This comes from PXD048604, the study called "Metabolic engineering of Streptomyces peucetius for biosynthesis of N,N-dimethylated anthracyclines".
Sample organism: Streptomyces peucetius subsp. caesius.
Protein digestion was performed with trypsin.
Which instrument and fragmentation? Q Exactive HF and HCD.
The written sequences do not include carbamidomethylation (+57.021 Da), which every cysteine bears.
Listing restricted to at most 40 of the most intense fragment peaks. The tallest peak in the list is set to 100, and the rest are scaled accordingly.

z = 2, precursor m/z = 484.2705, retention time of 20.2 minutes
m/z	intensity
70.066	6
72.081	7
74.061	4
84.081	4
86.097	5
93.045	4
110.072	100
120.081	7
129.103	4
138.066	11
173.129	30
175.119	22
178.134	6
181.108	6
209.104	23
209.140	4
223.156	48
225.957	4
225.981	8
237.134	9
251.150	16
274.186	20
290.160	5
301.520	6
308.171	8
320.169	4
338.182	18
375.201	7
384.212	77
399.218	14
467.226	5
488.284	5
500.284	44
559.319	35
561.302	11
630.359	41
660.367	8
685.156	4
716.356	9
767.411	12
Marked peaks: imm. V at 72.081; a1 at 74.061; imm. L/I at 86.097; imm. H at 110.072; a2 at 173.129; y1 at 175.119; int HA-CO at 181.108; int HA at 209.104; int VH-CO at 209.140; int VH at 237.134; int VHA at 308.171; b3-H2O at 320.169; b3 at 338.182; y3 at 375.201; y7^2 at 384.212; y4 at 488.284; y5 at 559.319; y6 at 630.359; y7 at 767.411
Suggested sequence: TVHAALAER
Certainty: high
Calculated monoisotopic mass: 966.5247 Da; Precursor error: +1.8 ppm; Bond coverage: 6 of 8; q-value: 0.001; Precursor neutral mass: 966.526 Da